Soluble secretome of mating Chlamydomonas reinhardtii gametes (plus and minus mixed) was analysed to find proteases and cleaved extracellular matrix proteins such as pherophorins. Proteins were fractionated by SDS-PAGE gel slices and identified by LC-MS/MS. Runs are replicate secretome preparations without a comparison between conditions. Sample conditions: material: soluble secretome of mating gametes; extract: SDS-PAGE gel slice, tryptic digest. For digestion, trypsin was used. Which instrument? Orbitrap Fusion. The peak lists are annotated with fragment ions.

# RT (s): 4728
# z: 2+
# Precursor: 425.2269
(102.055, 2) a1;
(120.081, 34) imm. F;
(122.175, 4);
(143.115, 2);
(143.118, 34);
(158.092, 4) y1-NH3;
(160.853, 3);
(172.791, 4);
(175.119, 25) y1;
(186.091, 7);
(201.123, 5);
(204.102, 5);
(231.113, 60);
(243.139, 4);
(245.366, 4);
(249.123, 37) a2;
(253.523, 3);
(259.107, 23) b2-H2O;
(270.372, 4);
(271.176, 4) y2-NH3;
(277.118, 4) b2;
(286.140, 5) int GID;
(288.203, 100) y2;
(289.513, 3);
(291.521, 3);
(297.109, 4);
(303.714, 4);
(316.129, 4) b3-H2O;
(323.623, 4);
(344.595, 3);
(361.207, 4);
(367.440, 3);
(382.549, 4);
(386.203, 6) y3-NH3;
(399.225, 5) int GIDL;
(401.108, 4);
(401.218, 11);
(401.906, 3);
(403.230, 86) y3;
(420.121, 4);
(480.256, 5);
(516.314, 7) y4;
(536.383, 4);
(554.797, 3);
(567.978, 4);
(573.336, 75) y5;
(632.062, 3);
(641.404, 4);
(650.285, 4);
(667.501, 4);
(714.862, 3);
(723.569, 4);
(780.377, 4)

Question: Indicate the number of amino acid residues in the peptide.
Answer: 7 residues in total.

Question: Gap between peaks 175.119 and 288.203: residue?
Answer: Taking the difference yields 113.084, in agreement with leucine or isoleucine (L/I), residue mass 113.084.

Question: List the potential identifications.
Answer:
1) EFGIDLR 99%

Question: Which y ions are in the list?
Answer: y1, y2, y3, y4 and y5.

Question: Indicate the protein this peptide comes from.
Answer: ACT domain-containing protein (CHLRE_18g749447v5, A0A2K3CNJ5), residues 594 to 600.

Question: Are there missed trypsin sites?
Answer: Count: 0.